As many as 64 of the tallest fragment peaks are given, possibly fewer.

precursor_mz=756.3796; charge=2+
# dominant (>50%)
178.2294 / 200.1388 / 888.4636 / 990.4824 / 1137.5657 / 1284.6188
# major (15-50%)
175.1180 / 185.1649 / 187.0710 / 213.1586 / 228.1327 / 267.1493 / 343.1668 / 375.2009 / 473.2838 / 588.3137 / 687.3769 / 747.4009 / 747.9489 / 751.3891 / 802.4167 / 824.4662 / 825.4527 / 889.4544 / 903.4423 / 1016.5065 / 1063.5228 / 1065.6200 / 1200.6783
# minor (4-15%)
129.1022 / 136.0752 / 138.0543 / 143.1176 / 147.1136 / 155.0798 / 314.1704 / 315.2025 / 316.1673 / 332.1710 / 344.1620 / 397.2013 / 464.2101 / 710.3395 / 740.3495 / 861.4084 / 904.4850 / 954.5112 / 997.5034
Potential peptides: {"NLFFSTDVDQGIR": 0.99}
Modifications: none | Elemental formula: C67H102N18O22 | Mass error: +2.0 ppm | Intensity explained: 46% | Backbone bonds with an ion: 9 of 12 | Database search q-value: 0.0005 | Protein: Uncharacterized protein (I4F81_008646, A0ACC3C834) | Residues: 73-85 | Precursor neutral mass: 1510.745 Da | Order not shown by the fragments: N1-L2, Q10-I12
Annotation:
175.1180 → y1 +R
473.2838 → y4 +QGI
588.3137 → y5 +D
687.3769 → y6 +V
802.4167 → y7 +D
903.4423 → y8 +T
990.4824 → y9 +S
1137.5657 → y10 +F
1284.6188 → y11 +F
228.1327 → b2 +NL
375.2009 → b3 +F
710.3395 → b6 +FST
200.1388 → a2

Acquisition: Material from Pyropia haitanensis was analysed. Experimental condition: material: thalli; treatment: desiccation to 5% relative water content. Enzyme used for proteolysis: trypsin. Data were collected with HCD fragmentation on Orbitrap Fusion Lumos.